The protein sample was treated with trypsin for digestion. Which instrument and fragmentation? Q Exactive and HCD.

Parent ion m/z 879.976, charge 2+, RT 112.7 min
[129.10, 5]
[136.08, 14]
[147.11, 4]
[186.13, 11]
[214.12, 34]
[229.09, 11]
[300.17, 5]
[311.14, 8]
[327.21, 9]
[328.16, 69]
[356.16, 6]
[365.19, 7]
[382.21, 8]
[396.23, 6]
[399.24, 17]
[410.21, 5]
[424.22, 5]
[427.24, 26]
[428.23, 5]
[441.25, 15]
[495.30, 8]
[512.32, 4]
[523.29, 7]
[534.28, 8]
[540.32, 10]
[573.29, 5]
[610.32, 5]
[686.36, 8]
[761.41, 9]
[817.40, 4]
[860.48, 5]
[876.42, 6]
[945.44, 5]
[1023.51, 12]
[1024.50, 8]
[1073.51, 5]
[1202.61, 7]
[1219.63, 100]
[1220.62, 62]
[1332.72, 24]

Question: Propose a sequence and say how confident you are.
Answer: VNNVLPVFDNLMQQK (prob. 0.99)

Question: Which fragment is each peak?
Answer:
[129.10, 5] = y1-H2O
[136.08, 14] = n/a
[147.11, 4] = y1
[186.13, 11] = a2
[214.12, 34] = b2
[229.09, 11] = internal NN
[300.17, 5] = a3
[311.14, 8] = b3-NH3
[327.21, 9] = internal NVL
[328.16, 69] = b3
[356.16, 6] = n/a
[365.19, 7] = n/a
[382.21, 8] = n/a
[396.23, 6] = n/a
[399.24, 17] = a4
[410.21, 5] = b4-NH3
[424.22, 5] = n/a
[427.24, 26] = b4
[428.23, 5] = n/a
[441.25, 15] = internal NNVL
[495.30, 8] = n/a
[512.32, 4] = a5
[523.29, 7] = b5-NH3
[534.28, 8] = y4
[540.32, 10] = b5
[573.29, 5] = n/a
[610.32, 5] = y10++
[686.36, 8] = n/a
[761.41, 9] = y6
[817.40, 4] = n/a
[860.48, 5] = n/a
[876.42, 6] = y7
[945.44, 5] = n/a
[1023.51, 12] = y8
[1024.50, 8] = n/a
[1073.51, 5] = n/a
[1202.61, 7] = y10-NH3
[1219.63, 100] = y10
[1220.62, 62] = n/a
[1332.72, 24] = y11